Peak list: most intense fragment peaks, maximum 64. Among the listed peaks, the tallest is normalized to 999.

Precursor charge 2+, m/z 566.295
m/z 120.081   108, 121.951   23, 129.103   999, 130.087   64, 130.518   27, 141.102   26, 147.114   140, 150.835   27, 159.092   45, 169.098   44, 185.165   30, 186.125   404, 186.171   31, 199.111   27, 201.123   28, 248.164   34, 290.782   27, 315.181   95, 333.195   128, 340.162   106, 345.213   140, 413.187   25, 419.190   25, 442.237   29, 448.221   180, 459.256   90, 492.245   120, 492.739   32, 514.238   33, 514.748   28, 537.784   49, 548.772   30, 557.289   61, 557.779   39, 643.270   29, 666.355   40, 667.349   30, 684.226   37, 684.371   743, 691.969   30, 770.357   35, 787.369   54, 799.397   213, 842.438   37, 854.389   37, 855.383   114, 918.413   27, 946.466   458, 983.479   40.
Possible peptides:
- GKFDPQNPTK (near certain, 99%)
Mods: none
Molecular formula: C50H78N14O16
Calculated monoisotopic mass: 1130.5720 Da
Neutral mass: 1130.575 Da
Order taken from the database: P5-Q6
Fragment ions: 120.081: immonium F, 129.103: y1-H2O, 130.087: y1-NH3, 147.114: y1, 169.098: b2-NH3, 186.125: b2, 248.164: y2, 315.181: b3-H2O, 333.195: b3, 340.162: int PQN, 345.213: y3, 442.237: y4-NH3, 448.221: b4, 459.256: y4, 537.784: y9(2+), 557.289: parent-H2O(2+), 557.779: parent-NH3(2+), 666.355: y6-H2O, 667.349: y6-NH3, 684.371: y6, 770.357: b7-NH3, 787.369: b7, 799.397: y7, 946.466: y8

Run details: Source species: Desulfofundulus sp. TPOSR. Sample details: strain: TPOSR (DSM 110707); genome: GCF_011393055.1; material: cells; time: mid-exponential phase. Peptides were produced with trypsin as the protease. Instrument = Orbitrap Exploris 480; fragmentation = HCD.